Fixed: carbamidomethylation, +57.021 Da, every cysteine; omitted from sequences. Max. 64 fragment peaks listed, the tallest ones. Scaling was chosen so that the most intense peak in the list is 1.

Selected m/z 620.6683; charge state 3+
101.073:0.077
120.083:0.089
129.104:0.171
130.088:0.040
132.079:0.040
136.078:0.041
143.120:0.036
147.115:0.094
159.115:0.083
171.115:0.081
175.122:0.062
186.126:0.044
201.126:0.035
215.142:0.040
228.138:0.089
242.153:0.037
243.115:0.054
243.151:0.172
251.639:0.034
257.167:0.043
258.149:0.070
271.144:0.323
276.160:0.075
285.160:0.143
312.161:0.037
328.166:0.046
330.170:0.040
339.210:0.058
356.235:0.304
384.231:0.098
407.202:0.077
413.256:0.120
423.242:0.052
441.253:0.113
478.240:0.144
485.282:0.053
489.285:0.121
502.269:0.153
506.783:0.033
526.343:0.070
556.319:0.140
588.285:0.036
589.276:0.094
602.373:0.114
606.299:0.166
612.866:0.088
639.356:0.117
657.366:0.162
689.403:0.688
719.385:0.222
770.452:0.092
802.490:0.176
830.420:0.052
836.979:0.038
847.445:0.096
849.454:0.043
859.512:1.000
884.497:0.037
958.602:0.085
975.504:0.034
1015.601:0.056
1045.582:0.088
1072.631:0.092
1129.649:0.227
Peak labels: 101.073 is immonium Q | 129.104 is y1-18 | 130.088 is y1-17 | 147.115 is y1 | 243.151 is b2 | 258.149 is y2-18 | 276.160 is y2 | 407.202 is y3 | 441.253 is int QIQA | 478.240 is y4 | 485.282 is b4 | 506.783 is b9(2+) | 556.319 is b5 | 588.285 is y5-18 | 589.276 is y5-17 | 606.299 is y5 | 639.356 is b6-18 | 657.366 is b6 | 719.385 is y6 | 770.452 is b7 | 830.420 is y7-17 | 847.445 is y7 | 884.497 is b8 | 975.504 is y8
Plausible peptides:
- KNELATLNQQIQAMEK isolated at M+1 | 0.90
PTMs: none
Elemental formula: C78H135N23O27S
Explained intensity: 32%
Bond coverage: 13 of 15
Order not fixed by the main ion series: K1-N2, E3-L4

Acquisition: Sample conditions: material: bacterial cells; medium: meat simulation medium; time: exponential growth phase. The sample was digested using trypsin. Acquisition: HCD on Q Exactive HF-X.